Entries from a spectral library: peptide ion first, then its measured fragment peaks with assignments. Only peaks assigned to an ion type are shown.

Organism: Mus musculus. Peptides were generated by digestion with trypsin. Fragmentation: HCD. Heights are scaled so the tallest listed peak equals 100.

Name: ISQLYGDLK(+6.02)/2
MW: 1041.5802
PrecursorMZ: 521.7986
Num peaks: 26
84.0453 8 imm(Q-NH3)
86.0974 100 imm(L/I)
101.0717 20 imm(Q)
135.1229 15 y1-H2O
136.0762 66 imm(Y)
136.1067 7 y1-NH3
153.1335 17 y1
173.1292 12 a2
183.1129 2 b2-H2O
198.0883 2 SQ-H2O internal
201.1243 8 b2
216.0986 14 SQ internal
248.2074 2 y2-H2O
249.1610 3 LY-CO internal
266.2177 26 y2
277.1551 2 LY internal
311.1726 5 b3-H2O
329.1823 5 b3
336.1198 14 YGD internal
381.2477 3 y3
438.2672 10 y4
449.2055 5 LYGD internal
601.3307 12 y5
714.4172 9 y6
825.4477 3 y7-NH3
929.5076 6 y8
Estimated confidence: very high, 99%

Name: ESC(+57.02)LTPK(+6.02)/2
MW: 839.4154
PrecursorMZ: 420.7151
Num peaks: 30
102.0554 15 a1
133.0431 52 imm(C(cam))
135.1224 27 y1-H2O
136.1064 16 y1-NH3
153.1329 36 y1
171.1128 5 TP-CO internal
189.0869 8 a2
197.1286 4 LT-H2O internal
199.0714 13 b2-H2O
199.1077 6 TP internal
215.1391 6 LT internal
232.1751 21 y2-H2O
233.1593 3 y2-NH3
246.1271 12 C(+57.02)L-CO internal
248.0703 4 SC(+57.02) internal
250.1857 100 y2
274.1218 8 C(+57.02)L internal
304.1648 3 y5-NH3^2+
312.6779 4 y5^2+
333.2225 5 y3-H2O
351.2331 38 y3
357.1597 3 C(+57.02)LT-H2O internal
359.1017 19 b3-H2O
375.1695 10 C(+57.02)LT internal
446.3069 14 y4-H2O
464.3174 7 y4
573.2337 3 b5-H2O
606.3370 3 y5-H2O
624.3472 9 y5
711.3796 4 y6
Estimated confidence: very high, 99%

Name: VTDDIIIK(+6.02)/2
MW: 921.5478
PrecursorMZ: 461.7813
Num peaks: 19
135.1225 26 y1-H2O
136.1067 25 y1-NH3
153.1329 42 y1
173.1287 64 a2
201.1237 31 b2
266.2172 62 y2
314.0985 3 TDD-H2O internal
316.1504 18 b3
332.1089 100 TDD internal
342.2026 17 DII internal
344.1454 76 DDI internal
379.3005 24 y3
445.1931 60 TDDI internal
457.2298 31 DDII internal
492.3849 16 y4
607.4131 17 y5
722.4380 29 y6
805.4740 4 y7-H2O
823.4874 48 y7
Estimated confidence: very high, 99%